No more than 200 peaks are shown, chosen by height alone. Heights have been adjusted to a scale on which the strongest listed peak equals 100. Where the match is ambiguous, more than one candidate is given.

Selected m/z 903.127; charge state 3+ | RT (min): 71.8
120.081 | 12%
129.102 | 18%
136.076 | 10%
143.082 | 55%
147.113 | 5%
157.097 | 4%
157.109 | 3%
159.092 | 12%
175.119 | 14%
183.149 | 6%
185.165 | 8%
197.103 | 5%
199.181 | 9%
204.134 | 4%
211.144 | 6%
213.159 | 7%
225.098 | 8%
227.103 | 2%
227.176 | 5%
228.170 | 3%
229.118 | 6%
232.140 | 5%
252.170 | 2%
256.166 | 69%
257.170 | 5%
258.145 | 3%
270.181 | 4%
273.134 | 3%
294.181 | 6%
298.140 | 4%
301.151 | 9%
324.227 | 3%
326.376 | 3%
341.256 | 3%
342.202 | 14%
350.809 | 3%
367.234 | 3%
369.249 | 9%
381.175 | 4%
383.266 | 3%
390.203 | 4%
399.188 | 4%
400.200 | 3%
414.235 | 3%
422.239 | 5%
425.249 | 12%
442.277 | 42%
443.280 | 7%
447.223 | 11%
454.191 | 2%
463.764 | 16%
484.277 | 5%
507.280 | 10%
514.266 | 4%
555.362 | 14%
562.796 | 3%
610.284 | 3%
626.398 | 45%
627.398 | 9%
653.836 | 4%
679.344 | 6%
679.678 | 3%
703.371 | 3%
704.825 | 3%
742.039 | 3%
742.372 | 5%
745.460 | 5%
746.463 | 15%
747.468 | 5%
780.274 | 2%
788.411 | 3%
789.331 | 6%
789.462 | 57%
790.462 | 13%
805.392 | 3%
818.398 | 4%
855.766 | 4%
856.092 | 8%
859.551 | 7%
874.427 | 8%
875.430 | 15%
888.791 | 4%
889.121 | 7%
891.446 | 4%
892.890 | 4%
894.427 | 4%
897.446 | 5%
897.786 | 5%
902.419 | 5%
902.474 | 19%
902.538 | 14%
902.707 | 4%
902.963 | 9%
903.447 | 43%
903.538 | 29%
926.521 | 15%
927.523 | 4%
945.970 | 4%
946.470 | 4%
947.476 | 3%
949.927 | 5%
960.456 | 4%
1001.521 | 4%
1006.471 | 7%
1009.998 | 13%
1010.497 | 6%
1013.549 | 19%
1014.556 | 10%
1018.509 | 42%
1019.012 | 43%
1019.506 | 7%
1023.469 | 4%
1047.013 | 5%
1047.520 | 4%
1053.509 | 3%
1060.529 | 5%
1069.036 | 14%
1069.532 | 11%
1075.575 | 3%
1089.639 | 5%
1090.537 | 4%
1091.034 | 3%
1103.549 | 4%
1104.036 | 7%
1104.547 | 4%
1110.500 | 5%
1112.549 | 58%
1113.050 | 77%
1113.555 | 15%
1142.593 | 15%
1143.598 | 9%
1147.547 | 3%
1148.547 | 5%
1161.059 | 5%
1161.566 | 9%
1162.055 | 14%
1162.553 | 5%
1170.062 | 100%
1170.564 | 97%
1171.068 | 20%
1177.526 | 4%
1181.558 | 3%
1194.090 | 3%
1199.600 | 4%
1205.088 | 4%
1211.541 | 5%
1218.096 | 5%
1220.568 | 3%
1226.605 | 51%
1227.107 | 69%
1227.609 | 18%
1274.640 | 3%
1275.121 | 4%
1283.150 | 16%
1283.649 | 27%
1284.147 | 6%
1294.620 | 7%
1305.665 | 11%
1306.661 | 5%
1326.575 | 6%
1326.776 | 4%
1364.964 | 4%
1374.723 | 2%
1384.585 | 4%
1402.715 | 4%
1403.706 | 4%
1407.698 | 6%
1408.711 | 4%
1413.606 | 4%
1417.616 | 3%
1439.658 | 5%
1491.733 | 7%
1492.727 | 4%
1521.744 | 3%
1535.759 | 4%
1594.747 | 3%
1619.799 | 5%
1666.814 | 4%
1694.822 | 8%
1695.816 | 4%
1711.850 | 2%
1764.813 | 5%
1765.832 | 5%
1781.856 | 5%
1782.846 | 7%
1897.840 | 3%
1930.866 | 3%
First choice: [+43.0058]-VLIDSTPYRQWYESHYALPLGR (prob. 99%)
Calculated monoisotopic mass: 2706.3554 Da; Intensity explained: 70%; Cleavages seen: 18 of 21; Protein match: Small ribosomal subunit protein eS8 (RPS8, P62241); Measured neutral mass: 2706.359 Da; Residues the ladder does not order: P7-R9, P19-L20
Marked peaks: 175.119: y1+, 232.140: y2+, 442.277: y4+, 555.362: y5+, 626.398: y6+, 789.462: y7+, 926.521: y8+, 463.764: y8++, 1013.549: y9+, 507.280: y9++, 1142.593: y10+, 1305.665: y11+, 1491.733: y12+, 1619.799: y13+, 1018.509: y16++, 1069.036: y17++, 1112.549: y18++, 1170.062: y19++, 1226.605: y20++, 1283.150: y21++, 855.766: y21+++, 143.082: b1+, 256.166: b2+, 369.249: b3+, 484.277: b4+, 1402.715: b11+, 1694.822: b13+, 1781.856: b14+, 157.109: y1-H2O+, 425.249: y4-NH3+, 562.796: y10-H2O++, 1009.998: y16-NH3++, 1060.529: y17-NH3++, 1103.549: y18-H2O++, 1104.036: y18-NH3++, 1161.059: y19-H2O++, 1218.096: y20-NH3++, 1274.640: y21-NH3++, 1199.600: b10-NH3+, 1764.813: b14-NH3+, 228.170: a2+, 341.256: a3+, 1374.723: a11+, 1666.814: a13+, 897.446: prec-NH3+++, 183.149: internal LP-CO, 197.103: internal SH-CO, 199.181: internal LI-CO, 211.144: internal LP, 225.098: internal SH, 227.176: internal LI, 229.118: internal ID, 324.227: internal LPL, 342.202: internal LID, 894.427: internal PYRQWY, 136.076: imm(Y), 159.092: imm(W), 257.170: b2+ M+1, 443.280: y4+ M+1, 627.398: y6+ M+1, 790.462: y7+ M+1, 897.786: prec-NH3+++ M+1, 927.523: y8+ M+1, 1010.497: y16-NH3++ M+1, 1014.556: y9+ M+1, 1019.012: y16++ M+1, 1019.506: y16++ M+2, 1069.532: y17++ M+1, 1104.547: y18-NH3++ M+1, 1113.050: y18++ M+1, 1113.555: y18++ M+2, 1143.598: y10+ M+1, 1161.566: y19-H2O++ M+1, 1170.564: y19++ M+1, 1171.068: y19++ M+2, 1227.107: y20++ M+1, 1227.609: y20++ M+2, 1283.649: y21++ M+1, 1284.147: y21++ M+2, 1306.661: y11+ M+1, 1492.727: y12+ M+1, 1695.816: b13+ M+1, 1782.846: b14+ M+1

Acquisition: Sample species: Homo sapiens. The sample: clinical group: histologically normal; time: adult; material: natural killer cells; extract: basic reversed-phase peptide fractionation; method: basic reversed-phase fractionation, LTQ Orbitrap Elite; fraction: 11. MS2 fragmentation method: HCD.